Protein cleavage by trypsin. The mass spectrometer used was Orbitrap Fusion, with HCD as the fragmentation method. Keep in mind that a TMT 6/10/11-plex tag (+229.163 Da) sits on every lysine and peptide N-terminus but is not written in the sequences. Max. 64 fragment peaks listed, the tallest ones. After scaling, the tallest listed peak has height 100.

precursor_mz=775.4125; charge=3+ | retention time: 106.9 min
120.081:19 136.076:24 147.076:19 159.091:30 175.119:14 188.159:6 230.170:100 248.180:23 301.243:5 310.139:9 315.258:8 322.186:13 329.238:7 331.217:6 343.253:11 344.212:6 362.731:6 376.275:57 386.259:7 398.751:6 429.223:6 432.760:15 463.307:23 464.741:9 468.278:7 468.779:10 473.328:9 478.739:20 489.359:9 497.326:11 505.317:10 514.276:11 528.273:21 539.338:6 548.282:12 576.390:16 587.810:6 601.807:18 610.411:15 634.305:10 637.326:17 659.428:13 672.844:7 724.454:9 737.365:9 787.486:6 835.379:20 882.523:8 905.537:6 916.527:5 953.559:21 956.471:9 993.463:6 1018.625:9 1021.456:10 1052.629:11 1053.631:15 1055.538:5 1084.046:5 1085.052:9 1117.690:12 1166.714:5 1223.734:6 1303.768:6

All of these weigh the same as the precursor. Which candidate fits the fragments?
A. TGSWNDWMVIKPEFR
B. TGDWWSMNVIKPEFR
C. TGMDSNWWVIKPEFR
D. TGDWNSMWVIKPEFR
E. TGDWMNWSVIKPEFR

C (TGMDSNWWVIKPEFR). b and y ions matched to peaks: 7 for A, 7 for B, 11 for C, 9 for D and 7 for E.

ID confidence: firm, 99%
Annotation: imm. F at 120.081; imm. W at 159.091; y1 at 175.119; whole tag at 230.170; y2 at 322.186; b1 at 331.217; y4 at 548.282; b4 at 634.305; b6 at 835.379; y5 at 905.537; a7 at 993.463; y6 at 1018.625; b7 at 1021.456; y7 at 1117.690; y8 at 1303.768